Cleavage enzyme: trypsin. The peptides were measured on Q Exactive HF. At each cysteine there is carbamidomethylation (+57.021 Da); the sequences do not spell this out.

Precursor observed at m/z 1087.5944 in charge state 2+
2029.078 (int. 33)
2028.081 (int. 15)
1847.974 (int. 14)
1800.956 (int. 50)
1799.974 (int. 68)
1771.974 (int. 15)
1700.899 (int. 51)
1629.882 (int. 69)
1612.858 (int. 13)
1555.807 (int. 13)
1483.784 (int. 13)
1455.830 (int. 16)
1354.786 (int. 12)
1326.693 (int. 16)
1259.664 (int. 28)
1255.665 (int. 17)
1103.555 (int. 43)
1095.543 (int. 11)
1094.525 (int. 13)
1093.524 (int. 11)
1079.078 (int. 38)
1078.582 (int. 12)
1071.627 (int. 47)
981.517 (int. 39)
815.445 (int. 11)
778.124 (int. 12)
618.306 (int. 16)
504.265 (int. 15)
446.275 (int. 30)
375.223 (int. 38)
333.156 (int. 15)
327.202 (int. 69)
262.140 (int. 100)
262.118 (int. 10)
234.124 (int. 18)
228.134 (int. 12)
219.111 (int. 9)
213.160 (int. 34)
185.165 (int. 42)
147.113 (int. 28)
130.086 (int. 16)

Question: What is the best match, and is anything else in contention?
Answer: VLNFAGTLVRPSVTTNEIDK (prob. 0.99)

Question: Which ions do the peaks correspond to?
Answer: 130.086 y1-17; 147.113 y1; 185.165 a2; 213.160 b2; 219.111 int. FA; 228.134 int. LN; 234.124 int. NF-28; 262.118 int. NF; 262.140 y2; 327.202 b3; 333.156 int. NFA; 375.223 y3; 504.265 y4; 618.306 y5; 815.445 y15(2+); 981.517 y18(2+); 1071.627 b10; 1078.582 prec-18(2+); 1079.078 prec-17(2+); 1103.555 y10; 1259.664 y11; 1354.786 b13; 1455.830 b14; 1612.858 y15-17; 1629.882 y15; 1700.899 y16; 1771.974 a17; 1799.974 b17; 1847.974 y17; 2028.081 b19; 2029.078 b19+i

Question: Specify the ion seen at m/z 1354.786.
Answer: The peak at m/z 1354.786 is the ion b13, which here means the first 13 residues (VLNFAGTLVRPSV), charge 1+.